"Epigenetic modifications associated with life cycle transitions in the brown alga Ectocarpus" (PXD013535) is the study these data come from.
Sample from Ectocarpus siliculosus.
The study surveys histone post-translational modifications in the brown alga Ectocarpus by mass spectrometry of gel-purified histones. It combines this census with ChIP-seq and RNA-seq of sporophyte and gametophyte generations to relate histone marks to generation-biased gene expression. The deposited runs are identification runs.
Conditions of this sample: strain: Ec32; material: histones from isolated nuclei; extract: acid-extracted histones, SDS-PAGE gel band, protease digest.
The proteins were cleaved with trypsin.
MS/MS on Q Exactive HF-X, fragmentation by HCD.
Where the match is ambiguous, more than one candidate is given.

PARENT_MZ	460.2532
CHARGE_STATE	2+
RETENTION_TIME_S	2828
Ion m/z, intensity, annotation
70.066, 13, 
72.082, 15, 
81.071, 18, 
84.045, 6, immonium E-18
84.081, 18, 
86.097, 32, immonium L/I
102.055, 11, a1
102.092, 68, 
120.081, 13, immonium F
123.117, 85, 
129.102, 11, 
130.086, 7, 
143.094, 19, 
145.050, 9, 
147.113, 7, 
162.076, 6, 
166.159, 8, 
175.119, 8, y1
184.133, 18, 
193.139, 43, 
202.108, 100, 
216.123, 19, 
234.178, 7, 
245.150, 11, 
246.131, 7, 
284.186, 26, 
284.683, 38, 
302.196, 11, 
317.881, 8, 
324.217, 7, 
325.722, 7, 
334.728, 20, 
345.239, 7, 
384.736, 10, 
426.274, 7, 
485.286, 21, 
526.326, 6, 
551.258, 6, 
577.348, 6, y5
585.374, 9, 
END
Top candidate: EAAAALFAR, 90%
Molecular formula: C41H66N12O12
Error: -0.5 ppm
Precursor neutral mass: 918.492 Da
Residues whose order the peaks leave open: E1-A4, A5-A8